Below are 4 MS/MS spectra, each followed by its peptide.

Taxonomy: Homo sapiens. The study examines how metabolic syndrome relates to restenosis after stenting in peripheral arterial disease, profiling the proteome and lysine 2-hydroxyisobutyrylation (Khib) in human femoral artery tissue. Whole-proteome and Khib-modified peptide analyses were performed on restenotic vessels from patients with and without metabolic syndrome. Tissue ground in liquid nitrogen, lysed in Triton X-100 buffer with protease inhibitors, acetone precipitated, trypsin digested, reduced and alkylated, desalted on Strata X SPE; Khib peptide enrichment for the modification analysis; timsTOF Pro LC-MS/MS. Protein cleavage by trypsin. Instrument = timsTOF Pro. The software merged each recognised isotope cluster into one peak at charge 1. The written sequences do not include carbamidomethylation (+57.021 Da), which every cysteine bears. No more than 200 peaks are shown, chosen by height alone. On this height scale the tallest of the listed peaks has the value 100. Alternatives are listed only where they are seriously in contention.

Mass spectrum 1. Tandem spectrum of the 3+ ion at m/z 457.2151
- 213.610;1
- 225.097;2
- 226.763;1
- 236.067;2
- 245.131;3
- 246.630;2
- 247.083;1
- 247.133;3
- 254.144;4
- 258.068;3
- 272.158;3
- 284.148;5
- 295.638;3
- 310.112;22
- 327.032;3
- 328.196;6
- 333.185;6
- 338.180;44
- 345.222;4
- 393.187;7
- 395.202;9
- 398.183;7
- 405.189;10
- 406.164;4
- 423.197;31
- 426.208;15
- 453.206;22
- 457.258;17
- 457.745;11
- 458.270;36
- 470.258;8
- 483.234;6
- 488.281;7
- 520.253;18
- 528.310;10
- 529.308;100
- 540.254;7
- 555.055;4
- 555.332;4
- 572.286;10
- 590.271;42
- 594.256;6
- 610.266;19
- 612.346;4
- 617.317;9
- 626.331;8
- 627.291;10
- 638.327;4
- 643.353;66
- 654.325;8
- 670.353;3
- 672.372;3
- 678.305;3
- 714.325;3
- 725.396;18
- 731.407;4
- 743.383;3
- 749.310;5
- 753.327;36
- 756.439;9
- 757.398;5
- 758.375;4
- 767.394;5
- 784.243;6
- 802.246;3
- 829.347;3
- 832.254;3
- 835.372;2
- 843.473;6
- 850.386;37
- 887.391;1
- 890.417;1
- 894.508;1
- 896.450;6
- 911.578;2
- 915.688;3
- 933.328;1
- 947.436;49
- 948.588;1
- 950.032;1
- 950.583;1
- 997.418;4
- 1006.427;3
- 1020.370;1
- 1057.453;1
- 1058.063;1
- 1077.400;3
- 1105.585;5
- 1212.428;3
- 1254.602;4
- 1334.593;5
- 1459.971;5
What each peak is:
225.097: a2
295.638: y4^2+
310.112: b3
338.180: y2
395.202: a4
398.183: int. PYH
405.189: b4-H2O
423.197: b4
453.206: y3
520.253: b5
590.271: y4
753.327: y5
850.386: y6
947.436: y7
1254.602: y10
Best hit: DHGIPPYHDYR
How sure: secure, 99%
Molecular formula: C62H84N18O18 | Theoretical neutral mass: 1368.6211 Da | Error: +1.7 ppm | Backbone bonds with an ion: 8 of 10 | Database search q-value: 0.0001 | Source protein: Peroxidasin homolog (PXDN, Q92626) | Location: 1164-1174

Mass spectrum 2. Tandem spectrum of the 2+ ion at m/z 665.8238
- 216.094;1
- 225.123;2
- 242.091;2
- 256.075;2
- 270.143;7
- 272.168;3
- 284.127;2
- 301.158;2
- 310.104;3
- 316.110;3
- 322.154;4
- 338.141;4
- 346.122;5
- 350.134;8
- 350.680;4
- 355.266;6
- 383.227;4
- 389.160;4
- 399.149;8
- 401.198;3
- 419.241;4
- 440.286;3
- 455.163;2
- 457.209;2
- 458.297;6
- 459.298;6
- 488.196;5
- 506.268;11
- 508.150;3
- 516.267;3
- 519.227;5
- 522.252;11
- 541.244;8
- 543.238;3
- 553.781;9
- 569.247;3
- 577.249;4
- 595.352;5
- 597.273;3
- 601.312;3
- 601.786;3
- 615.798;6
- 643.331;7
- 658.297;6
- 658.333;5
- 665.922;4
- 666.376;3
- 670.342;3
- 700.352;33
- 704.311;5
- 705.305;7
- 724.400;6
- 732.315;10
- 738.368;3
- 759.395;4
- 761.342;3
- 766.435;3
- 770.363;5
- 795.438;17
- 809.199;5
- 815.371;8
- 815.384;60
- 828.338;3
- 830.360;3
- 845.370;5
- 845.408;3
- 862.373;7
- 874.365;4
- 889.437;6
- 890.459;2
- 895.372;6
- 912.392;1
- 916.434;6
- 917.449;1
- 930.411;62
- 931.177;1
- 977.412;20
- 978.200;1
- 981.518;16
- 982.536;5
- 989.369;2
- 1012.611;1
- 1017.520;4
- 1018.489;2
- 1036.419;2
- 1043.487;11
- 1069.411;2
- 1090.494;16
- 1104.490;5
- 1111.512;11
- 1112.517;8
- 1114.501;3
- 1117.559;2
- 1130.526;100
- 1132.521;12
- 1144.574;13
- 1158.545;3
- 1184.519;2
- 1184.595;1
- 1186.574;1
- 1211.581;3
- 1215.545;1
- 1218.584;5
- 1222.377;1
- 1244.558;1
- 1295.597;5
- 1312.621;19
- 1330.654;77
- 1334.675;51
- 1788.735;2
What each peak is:
350.134: b3
440.286: y4-H2O
458.297: y4
595.352: y5
724.400: y6
795.438: y7
981.518: y8
1144.574: y9
1184.519: b10
Best hit: GEYWAEHPTIK
How sure: probable, 90%
Molecular formula: C62H87N15O18 | Theoretical neutral mass: 1329.6354 Da | Error: -1.7 ppm | Backbone bonds with an ion: 7 of 10 | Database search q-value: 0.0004 | Source protein: Probable E3 ubiquitin-protein ligase HERC4 (HERC4, Q5GLZ8) | Location: 960-970

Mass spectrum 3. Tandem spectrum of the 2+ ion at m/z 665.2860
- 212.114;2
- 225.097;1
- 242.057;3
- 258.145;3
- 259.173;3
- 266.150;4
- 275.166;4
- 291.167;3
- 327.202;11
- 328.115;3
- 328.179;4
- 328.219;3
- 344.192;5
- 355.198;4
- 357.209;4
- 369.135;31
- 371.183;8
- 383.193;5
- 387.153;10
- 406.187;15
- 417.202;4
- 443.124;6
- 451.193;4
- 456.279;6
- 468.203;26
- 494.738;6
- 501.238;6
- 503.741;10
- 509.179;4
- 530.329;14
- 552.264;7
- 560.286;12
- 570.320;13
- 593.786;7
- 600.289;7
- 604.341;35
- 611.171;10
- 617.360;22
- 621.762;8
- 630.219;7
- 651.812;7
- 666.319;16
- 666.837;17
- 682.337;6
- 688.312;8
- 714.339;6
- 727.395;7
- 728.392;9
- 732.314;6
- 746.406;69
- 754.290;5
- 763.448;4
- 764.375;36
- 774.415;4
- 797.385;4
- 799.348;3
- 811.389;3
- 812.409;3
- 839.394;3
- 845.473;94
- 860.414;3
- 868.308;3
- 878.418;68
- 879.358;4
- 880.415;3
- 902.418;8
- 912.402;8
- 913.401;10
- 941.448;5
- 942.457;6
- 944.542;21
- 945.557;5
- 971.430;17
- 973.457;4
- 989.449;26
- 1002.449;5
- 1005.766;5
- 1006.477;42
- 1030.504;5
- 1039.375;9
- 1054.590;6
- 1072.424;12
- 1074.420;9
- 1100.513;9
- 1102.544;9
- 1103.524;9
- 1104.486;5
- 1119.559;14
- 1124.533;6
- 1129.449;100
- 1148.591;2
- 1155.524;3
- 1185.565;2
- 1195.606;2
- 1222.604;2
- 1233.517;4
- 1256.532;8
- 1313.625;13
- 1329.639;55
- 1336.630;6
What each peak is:
258.145: b3
406.187: y4
621.762: y11^2+
630.219: b6-H2O
682.337: y6
912.402: y8
1072.424: y9
1129.449: y10
Best hit: SIGCDDYLGSDK
How sure: probable, 90%
Molecular formula: C54H84N14O23S | Theoretical neutral mass: 1328.5554 Da | Error: +1.5 ppm | Backbone bonds with an ion: 6 of 11 | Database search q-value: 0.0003 | Source protein: Thrombospondin type-1 domain-containing protein 4 (THSD4, Q6ZMP0) | Location: 385-396

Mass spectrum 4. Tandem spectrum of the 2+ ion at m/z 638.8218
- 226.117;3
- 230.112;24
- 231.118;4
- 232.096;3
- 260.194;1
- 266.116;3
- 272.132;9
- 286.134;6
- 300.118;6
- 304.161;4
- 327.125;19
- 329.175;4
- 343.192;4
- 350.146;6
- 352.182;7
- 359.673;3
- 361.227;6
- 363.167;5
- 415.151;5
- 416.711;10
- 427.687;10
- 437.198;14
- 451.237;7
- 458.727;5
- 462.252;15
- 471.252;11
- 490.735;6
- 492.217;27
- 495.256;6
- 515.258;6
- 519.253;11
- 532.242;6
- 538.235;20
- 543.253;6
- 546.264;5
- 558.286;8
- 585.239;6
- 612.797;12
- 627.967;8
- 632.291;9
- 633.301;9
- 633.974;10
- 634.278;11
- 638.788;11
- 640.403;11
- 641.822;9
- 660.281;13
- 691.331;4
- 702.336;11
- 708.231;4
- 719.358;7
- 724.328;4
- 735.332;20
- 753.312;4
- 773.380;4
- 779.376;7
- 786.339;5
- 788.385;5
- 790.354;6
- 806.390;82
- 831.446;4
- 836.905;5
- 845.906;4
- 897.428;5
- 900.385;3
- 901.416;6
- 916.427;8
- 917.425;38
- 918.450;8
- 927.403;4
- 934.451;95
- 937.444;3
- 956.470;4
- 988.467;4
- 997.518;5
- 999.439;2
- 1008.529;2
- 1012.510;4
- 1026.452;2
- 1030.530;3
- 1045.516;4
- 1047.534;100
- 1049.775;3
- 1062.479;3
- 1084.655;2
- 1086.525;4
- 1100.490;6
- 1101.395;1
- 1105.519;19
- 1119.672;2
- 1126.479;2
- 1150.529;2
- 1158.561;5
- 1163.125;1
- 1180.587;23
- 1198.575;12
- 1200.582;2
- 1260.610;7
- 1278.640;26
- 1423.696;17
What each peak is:
230.112: b2
260.194: y2
343.192: b3
458.727: y8-H2O^2+
462.252: y4
471.252: b4
515.258: y9-H2O^2+
558.286: b5
702.336: y6-NH3
719.358: y6
788.385: y7-H2O
806.390: y7
916.427: y8-H2O
917.425: y8-NH3
934.451: y8
999.439: b9-H2O
1047.534: y9
1158.561: y10-NH3
Best hit: TQIQSQESDLK
How sure: secure, 99%
Molecular formula: C52H89N15O22 | Theoretical neutral mass: 1275.6307 Da | Error: -1.3 ppm | Backbone bonds with an ion: 6 of 10 | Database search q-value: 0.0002 | Source protein: Epidermal growth factor receptor substrate 15-like 1 (EPS15L1, Q9UBC2) | Location: 482-492